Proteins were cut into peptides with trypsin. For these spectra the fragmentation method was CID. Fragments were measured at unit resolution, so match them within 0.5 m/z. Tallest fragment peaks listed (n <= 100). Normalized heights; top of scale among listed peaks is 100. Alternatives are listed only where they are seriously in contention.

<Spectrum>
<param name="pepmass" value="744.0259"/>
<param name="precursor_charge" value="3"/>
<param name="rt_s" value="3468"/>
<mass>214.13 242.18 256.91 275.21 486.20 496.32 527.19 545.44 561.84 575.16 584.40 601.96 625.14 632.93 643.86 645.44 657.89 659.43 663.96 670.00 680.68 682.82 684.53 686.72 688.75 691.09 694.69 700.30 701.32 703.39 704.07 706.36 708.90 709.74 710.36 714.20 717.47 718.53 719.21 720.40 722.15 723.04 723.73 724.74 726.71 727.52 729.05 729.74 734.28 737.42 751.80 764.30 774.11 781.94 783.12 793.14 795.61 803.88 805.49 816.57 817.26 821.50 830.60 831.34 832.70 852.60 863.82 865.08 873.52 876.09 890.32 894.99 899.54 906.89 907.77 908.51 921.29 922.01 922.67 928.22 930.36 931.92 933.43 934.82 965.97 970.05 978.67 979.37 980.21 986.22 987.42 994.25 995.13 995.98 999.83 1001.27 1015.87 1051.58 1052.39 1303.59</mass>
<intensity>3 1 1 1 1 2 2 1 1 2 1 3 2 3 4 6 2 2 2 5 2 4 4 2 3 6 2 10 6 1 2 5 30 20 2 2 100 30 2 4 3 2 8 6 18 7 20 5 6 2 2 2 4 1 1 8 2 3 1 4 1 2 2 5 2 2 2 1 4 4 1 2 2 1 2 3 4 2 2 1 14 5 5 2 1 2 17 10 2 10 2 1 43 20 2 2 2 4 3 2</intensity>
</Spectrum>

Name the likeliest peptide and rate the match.
[+57.0215]-ALEDLAQELEKENYHDQK - 0.85

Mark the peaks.
- 214.13: a2
- 816.57: y13^2+
- 930.36: y15^2+
- 933.43: y7
- 978.67: b16^2+
- 986.22: y16-H2O^2+
- 995.13: y16^2+
- 1051.58: y17^2+

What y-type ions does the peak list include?
y7, y13, y15, y16 and y17.